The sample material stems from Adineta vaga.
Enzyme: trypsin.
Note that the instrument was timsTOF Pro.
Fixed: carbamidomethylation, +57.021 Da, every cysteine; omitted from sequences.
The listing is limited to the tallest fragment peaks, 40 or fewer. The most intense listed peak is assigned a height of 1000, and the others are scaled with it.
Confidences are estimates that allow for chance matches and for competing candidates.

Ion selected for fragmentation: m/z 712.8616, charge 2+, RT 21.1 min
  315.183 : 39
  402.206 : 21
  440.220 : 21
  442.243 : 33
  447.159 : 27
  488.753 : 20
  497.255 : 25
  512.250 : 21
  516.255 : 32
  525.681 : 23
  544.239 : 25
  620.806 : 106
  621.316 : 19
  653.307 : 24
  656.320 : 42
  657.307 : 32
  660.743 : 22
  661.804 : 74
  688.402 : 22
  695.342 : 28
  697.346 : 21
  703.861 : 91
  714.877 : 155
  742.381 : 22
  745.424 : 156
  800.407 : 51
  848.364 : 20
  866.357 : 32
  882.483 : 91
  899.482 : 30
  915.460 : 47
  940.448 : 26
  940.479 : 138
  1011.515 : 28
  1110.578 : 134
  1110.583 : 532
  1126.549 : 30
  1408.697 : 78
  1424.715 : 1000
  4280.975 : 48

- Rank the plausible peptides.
  LANDEHGELATVR
Estimated probability: 99%

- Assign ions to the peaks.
  497.255 y9-H2O++, 620.806 y11++, 656.320 y12++, 688.402 y6, 703.861 prec-H2O++, 745.424 y7, 848.364 b8-H2O, 866.357 b8, 882.483 y8, 1011.515 y9, 1126.549 y10, 1424.715 prec

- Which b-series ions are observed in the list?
  b8.

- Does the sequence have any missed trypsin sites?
  No missed sites.

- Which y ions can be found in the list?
  y6, y7, y8, y9, y10, y11 and y12.